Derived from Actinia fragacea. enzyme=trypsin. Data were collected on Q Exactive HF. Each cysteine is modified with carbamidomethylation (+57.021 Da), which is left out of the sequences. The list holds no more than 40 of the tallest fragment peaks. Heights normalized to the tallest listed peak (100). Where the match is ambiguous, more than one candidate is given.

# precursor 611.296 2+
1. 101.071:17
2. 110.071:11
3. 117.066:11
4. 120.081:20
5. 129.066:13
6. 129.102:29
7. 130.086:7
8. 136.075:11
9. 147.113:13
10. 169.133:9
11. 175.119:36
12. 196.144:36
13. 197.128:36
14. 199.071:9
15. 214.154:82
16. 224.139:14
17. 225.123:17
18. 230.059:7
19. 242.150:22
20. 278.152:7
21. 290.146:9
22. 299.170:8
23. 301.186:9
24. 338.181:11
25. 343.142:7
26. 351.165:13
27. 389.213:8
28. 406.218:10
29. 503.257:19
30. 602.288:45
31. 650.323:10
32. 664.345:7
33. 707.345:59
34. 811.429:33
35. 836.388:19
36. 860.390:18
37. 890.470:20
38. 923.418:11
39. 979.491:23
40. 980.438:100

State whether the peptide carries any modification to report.
No, none.

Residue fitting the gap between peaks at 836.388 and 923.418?
A residue mass of 87.032, that of serine (S), matches the observed gap of 87.030.

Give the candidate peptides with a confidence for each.
QIGSEGFNVDR
Reliability: 0.99

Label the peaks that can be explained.
y1	175.119
y2	290.146
y3	389.213
y4	503.257
y5	650.323
y6	707.345
y7	836.388
y8	923.418
y9	980.438
b2	242.150
b3	299.170
b2-H2O	224.139
b2-NH3	225.123
a1	101.071
a2	214.154
precursor-H2O 2+	602.288
imm. F	120.081